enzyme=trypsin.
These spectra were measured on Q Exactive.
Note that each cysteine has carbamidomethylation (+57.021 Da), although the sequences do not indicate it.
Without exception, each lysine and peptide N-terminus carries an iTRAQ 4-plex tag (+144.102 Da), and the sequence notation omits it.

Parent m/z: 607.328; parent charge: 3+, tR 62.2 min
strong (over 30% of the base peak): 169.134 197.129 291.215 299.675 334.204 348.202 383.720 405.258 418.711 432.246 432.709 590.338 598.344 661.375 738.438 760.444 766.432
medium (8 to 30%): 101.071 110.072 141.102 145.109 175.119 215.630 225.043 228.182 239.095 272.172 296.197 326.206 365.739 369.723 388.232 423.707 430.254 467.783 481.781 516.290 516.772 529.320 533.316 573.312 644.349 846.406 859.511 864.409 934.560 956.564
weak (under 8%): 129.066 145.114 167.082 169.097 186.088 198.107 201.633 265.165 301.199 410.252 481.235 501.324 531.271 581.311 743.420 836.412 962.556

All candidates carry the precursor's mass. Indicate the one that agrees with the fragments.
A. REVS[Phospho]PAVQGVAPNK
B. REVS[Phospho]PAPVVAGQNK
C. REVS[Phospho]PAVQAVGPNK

B, which is REVS[Phospho]PAPVVAGQNK. The b and y ion matches total 9 for A, 15 for B and 9 for C.

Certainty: very strong, 99%
Peaks accounted for: 101.071 (imm Q); 129.066 (internal AG); 141.102 (internal PA-CO); 145.109 (cleaved tag); 169.097 (internal PA); 169.134 (internal PV-CO); 186.088 (internal GQ); 197.129 (internal PV); 215.630 (b_2^2); 265.165 (b_3^2); 291.215 (y_1); 296.197 (internal PVV); 299.675 (b_4-H3PO4^2); 348.202 (b_5-H3PO4^2); 383.720 (b_6-H3PO4^2); 388.232 (y_2-NH3); 405.258 (y_2); 423.707 (b_6-H2O^2); 430.254 (b_2); 432.246 (b_7-H3PO4^2); 432.709 (b_6^2); 481.235 (b_7^2); 481.781 (b_8-H3PO4^2); 501.324 (a_3); 516.290 (y_3-NH3); 529.320 (b_3); 533.316 (y_3); 573.312 (y_4-NH3); 590.338 (y_4); 598.344 (b_4-H3PO4); 644.349 (y_5-NH3); 661.375 (y_5); 743.420 (y_6-NH3); 760.444 (y_6); 766.432 (b_6-H3PO4); 836.412 (a_6); 846.406 (b_6-H2O); 859.511 (y_7); 864.409 (b_6); 956.564 (y_8); 962.556 (b_8-H3PO4)